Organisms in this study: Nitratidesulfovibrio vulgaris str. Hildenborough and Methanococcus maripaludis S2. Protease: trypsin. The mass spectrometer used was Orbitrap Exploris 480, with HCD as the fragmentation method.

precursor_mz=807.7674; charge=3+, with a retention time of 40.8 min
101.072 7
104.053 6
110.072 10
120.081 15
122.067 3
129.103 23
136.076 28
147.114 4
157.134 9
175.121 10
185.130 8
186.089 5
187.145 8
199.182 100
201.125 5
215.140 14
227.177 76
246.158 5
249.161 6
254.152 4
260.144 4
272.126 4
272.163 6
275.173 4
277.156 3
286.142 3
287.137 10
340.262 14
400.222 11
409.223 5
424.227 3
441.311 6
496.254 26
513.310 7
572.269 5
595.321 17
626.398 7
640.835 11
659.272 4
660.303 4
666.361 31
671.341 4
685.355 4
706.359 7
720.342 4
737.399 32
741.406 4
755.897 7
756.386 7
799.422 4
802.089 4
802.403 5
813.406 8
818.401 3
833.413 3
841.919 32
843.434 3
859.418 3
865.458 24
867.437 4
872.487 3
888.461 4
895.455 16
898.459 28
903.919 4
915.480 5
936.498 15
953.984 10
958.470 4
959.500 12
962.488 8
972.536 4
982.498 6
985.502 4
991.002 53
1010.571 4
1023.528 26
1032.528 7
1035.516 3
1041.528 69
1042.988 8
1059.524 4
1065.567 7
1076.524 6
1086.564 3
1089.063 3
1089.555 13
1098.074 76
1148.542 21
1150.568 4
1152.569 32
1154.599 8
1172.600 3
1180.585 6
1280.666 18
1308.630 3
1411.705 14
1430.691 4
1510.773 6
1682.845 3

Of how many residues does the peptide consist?
It contains 23 residues.

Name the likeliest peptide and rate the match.
LILTGQLGDVMKESAQAAVSYAR
Confidence: secure
Other contenders: n/a

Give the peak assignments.
199.182 is a2 | 1098.074 is y21²⁺ | 227.177 is b2 | 1041.528 is y20²⁺ | 991.002 is y19²⁺ | 1152.569 is y11 | 737.399 is y7 | 841.919 is y16²⁺ | 666.361 is y6 | 898.459 is y17²⁺ | 136.076 is immonium Y | 1023.528 is y10 | 496.254 is y4 | 865.458 is y8 | 1280.666 is y12 | 595.321 is y5 | 936.498 is y9 | 215.140 is int(LT) | 1411.705 is y13 | 340.262 is b3 | 1089.555 is y21-NH3²⁺ | 400.222 is int(LTGQ) | 640.835 is y12²⁺ | 953.984 is y18-NH3²⁺ | 287.137 is int(TGQ) | 175.121 is y1 | 187.145 is int(LT-CO) | 1154.599 is y22²⁺ | 813.406 is y15²⁺ | 962.488 is y18²⁺ | 706.359 is y13²⁺ | 755.897 is y14²⁺ | 101.072 is immonium Q | 1032.528 is y20-H2O²⁺ | 441.311 is b4 | 272.163 is int(LTG) | 104.053 is immonium M | 1510.773 is y14 | 409.223 is y3 | 246.158 is y2 | 186.089 is int(GQ) | 272.126 is int(GDV) | 254.152 is int(LTG-H2O) | 260.144 is int(MK) | 802.089 is p-NH3³⁺ | 1089.063 is y21-H2O²⁺ | 424.227 is y8-H2O²⁺ | 286.142 is int(LGD)

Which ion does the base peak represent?
m/z: 199.182 | Ion: a2 | Description: the first 2 residues (LI), charge 1+, minus CO

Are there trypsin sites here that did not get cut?
1; cleavage was missed after K12.

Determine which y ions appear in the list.
y1, y2, y3, y4, y5, y6, y7, y8, y9, y10, y11, y12, y13, y14, y15, y16, y17, y18, y19, y20, y21 and y22.

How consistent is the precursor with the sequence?
The error is +2.9 ppm, given a calculated m/z of 807.7651.